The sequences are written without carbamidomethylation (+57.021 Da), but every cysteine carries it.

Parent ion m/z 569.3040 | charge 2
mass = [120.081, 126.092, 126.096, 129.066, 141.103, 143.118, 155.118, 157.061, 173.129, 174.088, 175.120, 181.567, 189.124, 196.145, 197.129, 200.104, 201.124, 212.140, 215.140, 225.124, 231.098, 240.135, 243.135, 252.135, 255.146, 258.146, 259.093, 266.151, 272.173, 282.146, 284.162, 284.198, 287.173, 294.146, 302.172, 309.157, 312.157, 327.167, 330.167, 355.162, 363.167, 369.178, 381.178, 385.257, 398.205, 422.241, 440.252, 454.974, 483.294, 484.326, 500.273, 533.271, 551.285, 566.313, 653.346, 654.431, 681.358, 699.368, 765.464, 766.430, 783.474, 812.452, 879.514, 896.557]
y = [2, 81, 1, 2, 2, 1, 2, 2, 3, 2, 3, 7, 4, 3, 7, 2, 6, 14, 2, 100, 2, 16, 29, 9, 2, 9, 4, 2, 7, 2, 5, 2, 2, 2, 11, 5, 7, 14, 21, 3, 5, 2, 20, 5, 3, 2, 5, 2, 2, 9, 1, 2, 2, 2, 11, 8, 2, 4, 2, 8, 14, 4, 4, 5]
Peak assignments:
| m/z | ion |
|---|---|
| 653.35 | y5 |
| 766.43 | y6 |
| 259.09 | b2 |
| 879.51 | y7 |
| 175.12 | y1 |
| 566.31 | y4 |
| 120.08 | Imm-F |
| 231.10 | a2 |
Best hit: EEILSMIFR
Confidence: 90%
Calculated mass: 1136.5900 Da; Precursor mass error: +3.0 ppm; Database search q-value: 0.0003; From protein: Epsin-3 (ENT3, P47160); Order taken from the database: M6-F8

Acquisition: The sample was prepared from Saccharomyces cerevisiae. Conditions of this sample: material: cells; medium: medium lacking leucine and uracil. Proteolytic enzyme: trypsin. MS/MS on Orbitrap Eclipse, fragmentation by HCD.